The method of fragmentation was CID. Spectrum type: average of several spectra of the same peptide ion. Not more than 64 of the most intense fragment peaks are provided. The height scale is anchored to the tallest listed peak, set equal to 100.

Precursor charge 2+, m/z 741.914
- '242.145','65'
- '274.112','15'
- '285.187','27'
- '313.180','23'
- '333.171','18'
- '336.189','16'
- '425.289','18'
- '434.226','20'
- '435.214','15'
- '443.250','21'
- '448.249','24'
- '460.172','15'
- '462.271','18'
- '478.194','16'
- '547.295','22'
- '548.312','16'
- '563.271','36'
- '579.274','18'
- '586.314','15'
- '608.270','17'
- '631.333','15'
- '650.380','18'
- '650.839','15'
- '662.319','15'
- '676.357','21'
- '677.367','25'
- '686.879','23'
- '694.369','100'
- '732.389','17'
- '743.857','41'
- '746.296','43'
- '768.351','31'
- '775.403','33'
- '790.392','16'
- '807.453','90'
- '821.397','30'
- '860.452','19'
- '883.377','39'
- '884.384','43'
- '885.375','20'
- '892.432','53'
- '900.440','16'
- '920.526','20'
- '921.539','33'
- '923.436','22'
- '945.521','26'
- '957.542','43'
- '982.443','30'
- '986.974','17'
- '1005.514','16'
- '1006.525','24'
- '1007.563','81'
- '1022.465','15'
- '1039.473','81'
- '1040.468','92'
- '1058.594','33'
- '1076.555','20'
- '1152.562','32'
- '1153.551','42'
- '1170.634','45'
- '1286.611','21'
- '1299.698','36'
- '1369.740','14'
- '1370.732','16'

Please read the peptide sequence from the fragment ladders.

The 2+ precursor ion, m/z 741.914, has neutral mass 1481.813 Da.

y-ion series, C-terminus onward, starting at 19.018 (water plus a proton):
y? 333.171: +314.153 = possibly Q + W (order not shown)
y? 434.226: +101.055 = T
y? 547.295: +113.069 = L/I
y? 694.369: +147.074 = F
y? 807.453: +113.084 = L/I
y? 920.526: +113.073 = L/I
y? 1007.563: +87.037 = S
y? 1170.634: +163.071 = Y
y? 1369.740: +199.106 = possibly A + Q (order not shown)
Interval from the last y ion to the full peptide (MH+): 113.08 = L/I

b series from the N-terminal end, starting value H+ (1.007):
b? 242.145: +241.138 = possibly L/I + Q (order not shown)
b? 313.180: +71.035 = A
b? 563.271: +250.091 = possibly C + F, or S + Y (order not shown)
b? 676.357: +113.086 = L/I

b 242.145 plus y 1369.740 differs from the neutral mass plus two protons by 128.06 = possibly Q, or A + G (order not shown)

These steps get as far as L(128.06 Da)AYSLLFLT(314.153 Da), leaving the gaps open. Each L may be isoleucine.

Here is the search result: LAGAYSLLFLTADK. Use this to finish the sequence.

128.06 = AG (calculated 128.059)
314.153 = ADK (calculated 314.159)
Its calculated mass is 1481.813 Da, and the precursor gives 1481.813.

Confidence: confident
Assignments: 242.15 [b3], 285.19 [a4], 313.18 [b4], 333.17 [y3], 434.23 [y4], 435.21 [AYSL internal], 547.30 [y5], 563.27 [b6], 676.36 [b7], 694.37 [y6], 807.45 [y7], 920.53 [y8], 1007.56 [y9], 1170.63 [y10], 1369.74 [y13], 1370.73 [y13 isotope]